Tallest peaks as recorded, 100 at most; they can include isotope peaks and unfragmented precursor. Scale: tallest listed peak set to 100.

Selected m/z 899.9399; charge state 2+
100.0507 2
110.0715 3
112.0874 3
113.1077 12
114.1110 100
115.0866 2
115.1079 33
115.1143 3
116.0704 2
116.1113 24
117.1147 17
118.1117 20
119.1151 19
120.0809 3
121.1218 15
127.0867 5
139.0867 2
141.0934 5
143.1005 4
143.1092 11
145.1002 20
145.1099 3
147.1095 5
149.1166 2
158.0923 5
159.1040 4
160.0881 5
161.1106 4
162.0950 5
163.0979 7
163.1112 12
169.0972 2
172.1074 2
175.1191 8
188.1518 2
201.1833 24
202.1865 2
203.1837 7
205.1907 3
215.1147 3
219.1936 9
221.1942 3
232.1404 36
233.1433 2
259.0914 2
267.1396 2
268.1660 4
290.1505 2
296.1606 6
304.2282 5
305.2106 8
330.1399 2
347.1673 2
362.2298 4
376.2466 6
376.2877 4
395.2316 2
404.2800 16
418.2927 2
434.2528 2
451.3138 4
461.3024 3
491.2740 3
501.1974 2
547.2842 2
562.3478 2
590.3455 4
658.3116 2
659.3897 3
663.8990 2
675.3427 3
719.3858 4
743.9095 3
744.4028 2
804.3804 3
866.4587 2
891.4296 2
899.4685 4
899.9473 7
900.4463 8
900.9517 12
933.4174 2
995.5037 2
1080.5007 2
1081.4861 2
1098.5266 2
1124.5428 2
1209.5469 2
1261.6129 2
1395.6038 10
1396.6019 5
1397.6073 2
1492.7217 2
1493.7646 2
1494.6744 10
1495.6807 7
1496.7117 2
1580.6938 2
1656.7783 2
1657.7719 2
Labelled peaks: 112.0874 [imm R-17], 113.1077 [reporter], 114.1110 [reporter], 115.1079 [reporter], 115.1143 [reporter], 116.1113 [reporter], 117.1147 [reporter], 118.1117 [reporter], 119.1151 [reporter], 121.1218 [reporter], 158.0923 [y1-17], 175.1191 [y1], 215.1147 [y2-17], 232.1404 [y2], 233.1433 [y2 isotope], 305.2106 [whole tag], 330.1399 [y3-17], 347.1673 [y3], 376.2877 [a1], 404.2800 [b1], 461.3024 [b2], 547.2842 [y5], 562.3478 [a3], 590.3455 [b3], 658.3116 [y6-17], 675.3427 [y6], 719.3858 [b4], 804.3804 [y7], 866.4587 [b5], 891.4296 [prec-17^2+], 899.9473 [prec^2+], 900.4463 [prec^2+ isotope], 900.9517 [prec^2+ 2nd isotope], 995.5037 [b6], 1080.5007 [y9], 1124.5428 [b7], 1209.5469 [y10], 1395.6038 [y12], 1396.6019 [y12 isotope], 1397.6073 [y12 2nd isotope]
Matches:
1. [iTRAQ8plex]-VGEEFEEQTVDGR [99%]
Mods: an iTRAQ 8-plex tag on the N-terminus
Theoretical neutral mass: 1797.8688 Da
Intensity explained: 62%
Backbone bonds with an ion: 11 of 12
Protein match: Cellular retinoic acid-binding protein 2 (CRABP2, P29373)
Protein's organism: Homo sapiens
Neutral mass: 1797.865 Da
Residues the ladder does not order: T9-V10

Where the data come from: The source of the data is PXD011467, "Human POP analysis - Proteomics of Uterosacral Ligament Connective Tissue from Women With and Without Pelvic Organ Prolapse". The specimen is from Homo sapiens. Sample conditions: material: uterosacral ligament connective tissue. Digestion of the proteins employed trypsin. Instrument | Q Exactive.